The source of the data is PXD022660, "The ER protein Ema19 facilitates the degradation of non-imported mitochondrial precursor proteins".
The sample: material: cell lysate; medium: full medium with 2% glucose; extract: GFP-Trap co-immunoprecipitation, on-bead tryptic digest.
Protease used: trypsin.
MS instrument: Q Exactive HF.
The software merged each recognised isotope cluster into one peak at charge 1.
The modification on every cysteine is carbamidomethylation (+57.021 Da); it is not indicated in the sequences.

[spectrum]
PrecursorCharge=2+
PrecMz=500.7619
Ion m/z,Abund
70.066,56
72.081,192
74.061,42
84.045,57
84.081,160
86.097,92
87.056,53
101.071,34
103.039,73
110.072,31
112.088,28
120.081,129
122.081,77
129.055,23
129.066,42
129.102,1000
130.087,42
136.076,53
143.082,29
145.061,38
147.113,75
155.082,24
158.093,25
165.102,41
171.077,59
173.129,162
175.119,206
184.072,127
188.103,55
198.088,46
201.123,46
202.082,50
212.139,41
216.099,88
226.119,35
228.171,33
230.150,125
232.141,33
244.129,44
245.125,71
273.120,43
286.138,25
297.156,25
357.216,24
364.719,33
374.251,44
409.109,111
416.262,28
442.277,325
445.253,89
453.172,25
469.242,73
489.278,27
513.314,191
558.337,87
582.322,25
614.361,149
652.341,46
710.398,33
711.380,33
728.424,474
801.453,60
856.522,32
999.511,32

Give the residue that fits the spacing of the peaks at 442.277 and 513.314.
Subtraction gives 71.037, which matches the residue mass of alanine (A) (71.037).

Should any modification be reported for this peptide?
No, none.

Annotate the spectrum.
70.07	immonium P
74.06	immonium T
86.10	immonium L/I
87.06	immonium N
112.09	immonium R-NH3
145.06	b2
158.09	y1-NH3
175.12	y1
184.07	b3-H2O
198.09	int. SGA-H2O
202.08	b3
216.10	int. SGA
232.14	y2
245.13	a4
273.12	b4
442.28	y4
513.31	y5
614.36	y6
710.40	y7-H2O
711.38	y7-NH3

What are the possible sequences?
GSGANTAPLGR, 99%

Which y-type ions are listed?
y1, y2, y4, y5 and y6.